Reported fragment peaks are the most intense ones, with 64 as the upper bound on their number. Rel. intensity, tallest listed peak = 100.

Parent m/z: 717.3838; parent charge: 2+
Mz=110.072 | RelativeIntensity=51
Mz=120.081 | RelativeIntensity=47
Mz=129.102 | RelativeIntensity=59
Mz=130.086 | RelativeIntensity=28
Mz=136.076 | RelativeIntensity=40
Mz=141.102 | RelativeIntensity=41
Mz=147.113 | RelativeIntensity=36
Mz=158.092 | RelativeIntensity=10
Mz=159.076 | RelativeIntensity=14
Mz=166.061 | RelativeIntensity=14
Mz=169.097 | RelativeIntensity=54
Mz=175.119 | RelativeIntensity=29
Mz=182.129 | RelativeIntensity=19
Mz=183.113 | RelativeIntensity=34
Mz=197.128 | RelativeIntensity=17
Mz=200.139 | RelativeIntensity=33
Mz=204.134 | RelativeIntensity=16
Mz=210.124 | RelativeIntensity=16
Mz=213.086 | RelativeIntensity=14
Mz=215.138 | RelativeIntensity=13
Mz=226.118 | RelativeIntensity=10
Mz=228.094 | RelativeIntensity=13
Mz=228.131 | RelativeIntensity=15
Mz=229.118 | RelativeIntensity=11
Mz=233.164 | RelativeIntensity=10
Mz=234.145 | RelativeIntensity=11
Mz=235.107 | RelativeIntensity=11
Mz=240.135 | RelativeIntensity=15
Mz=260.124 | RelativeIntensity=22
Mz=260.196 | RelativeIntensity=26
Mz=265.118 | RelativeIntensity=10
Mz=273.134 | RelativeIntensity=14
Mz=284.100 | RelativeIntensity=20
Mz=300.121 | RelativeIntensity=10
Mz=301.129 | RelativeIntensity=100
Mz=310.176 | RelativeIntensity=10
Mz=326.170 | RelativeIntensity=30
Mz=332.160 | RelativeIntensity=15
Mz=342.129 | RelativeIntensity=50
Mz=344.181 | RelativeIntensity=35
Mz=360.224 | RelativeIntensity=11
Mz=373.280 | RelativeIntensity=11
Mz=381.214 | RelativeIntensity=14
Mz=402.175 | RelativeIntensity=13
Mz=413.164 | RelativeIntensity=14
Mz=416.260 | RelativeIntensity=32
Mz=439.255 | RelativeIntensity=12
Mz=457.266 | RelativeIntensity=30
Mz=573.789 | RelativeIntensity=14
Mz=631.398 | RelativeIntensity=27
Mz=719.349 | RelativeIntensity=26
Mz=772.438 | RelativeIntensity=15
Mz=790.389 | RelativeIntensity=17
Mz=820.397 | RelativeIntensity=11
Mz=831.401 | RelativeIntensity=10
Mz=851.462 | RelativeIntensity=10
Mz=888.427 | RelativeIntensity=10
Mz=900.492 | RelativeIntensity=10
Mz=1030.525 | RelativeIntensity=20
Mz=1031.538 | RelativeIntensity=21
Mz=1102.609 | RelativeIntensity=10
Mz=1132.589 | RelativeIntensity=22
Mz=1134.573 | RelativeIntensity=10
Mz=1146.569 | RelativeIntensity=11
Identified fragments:
| m/z | ion |
|---|---|
| 147.113 | y1 |
| 260.196 | y2 |
| 1102.609 | y9 |
| 169.097 | b2 |
| 332.160 | b3 |
| 129.102 | y1-H2O |
| 130.086 | y1-NH3 |
| 141.102 | a2 |
| 120.081 | immonium F |
| 136.076 | immonium Y |
Best hit: PAYFQRPENALK
Match probability: 90%
Calculated mass: 1432.7463 Da; Mass error: +4.7 ppm; Explained intensity: 25%; Backbone bonds with an ion: 4 of 11; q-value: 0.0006; Protein: Eukaryotic translation initiation factor 3 subunit A (EIF3A, Q14152); Species: Homo sapiens; Order taken from the database: P1-A2, F4-A10

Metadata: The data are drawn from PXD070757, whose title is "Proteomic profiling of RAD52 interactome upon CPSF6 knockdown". Taxonomy: Homo sapiens. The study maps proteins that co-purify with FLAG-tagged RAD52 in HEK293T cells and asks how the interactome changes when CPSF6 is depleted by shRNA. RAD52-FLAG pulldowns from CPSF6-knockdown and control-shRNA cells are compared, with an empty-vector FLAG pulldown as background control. Conditions of this sample: strain: HEK293T; material: cells; genotype: control shRNA; treatment: RAD52-FLAG bait; extract: anti-FLAG immunoprecipitation. Proteolytic enzyme: trypsin. Recorded with HCD fragmentation (instrument: Q Exactive).